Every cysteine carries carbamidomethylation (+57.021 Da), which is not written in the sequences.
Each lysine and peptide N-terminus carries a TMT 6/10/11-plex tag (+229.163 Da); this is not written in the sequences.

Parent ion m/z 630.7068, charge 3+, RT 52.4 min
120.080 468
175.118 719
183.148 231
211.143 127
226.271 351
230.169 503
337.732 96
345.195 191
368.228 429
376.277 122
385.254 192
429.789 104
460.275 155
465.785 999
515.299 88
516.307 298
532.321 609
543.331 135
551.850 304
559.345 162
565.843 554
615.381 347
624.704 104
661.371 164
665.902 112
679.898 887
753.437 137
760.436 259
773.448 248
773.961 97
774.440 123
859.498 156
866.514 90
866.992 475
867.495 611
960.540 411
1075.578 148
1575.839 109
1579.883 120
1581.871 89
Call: DKLDTVVEFPIR
Confidence in the match: 0.99
PTMs: only the fixed ones
Molecular formula: C81[13C]8H146N18[15N]2O24
Theoretical neutral mass: 1889.1028 Da
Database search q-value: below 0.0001
Source protein: Ubiquitin carboxyl-terminal hydrolase 4 (USP4, Q13107)
Measured neutral mass: 1889.099 Da
Order taken from the database: K2-L3, P10-I11
Assigned peaks: 120.080 [imm F] | 175.118 [y1] | 183.148 [int(PI-CO)] | 211.143 [int(PI)] | 230.169 [cleaved tag] | 345.195 [b1] | 368.228 [y3-NH3] | 385.254 [y3] | 465.785 [b4++] | 515.299 [y4-NH3] | 516.307 [b5++] | 532.321 [y4] | 565.843 [b6++] | 615.381 [b7++] | 624.704 [p-H2O+++] | 661.371 [y5] | 679.898 [b8++] | 753.437 [b9++] | 760.436 [y6] | 859.498 [y7] | 960.540 [y8] | 1075.578 [y9]

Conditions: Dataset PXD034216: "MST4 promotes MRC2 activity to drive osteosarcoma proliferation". Sample: Homo sapiens. Conditions of this sample: strain: SaOS-2; material: osteosarcoma cells; tmt mix: MST4 overexpression and empty vector control, three replicates each. Digestion protease: trypsin. The fragmentation method was HCD, and the measurements were made on Orbitrap Fusion.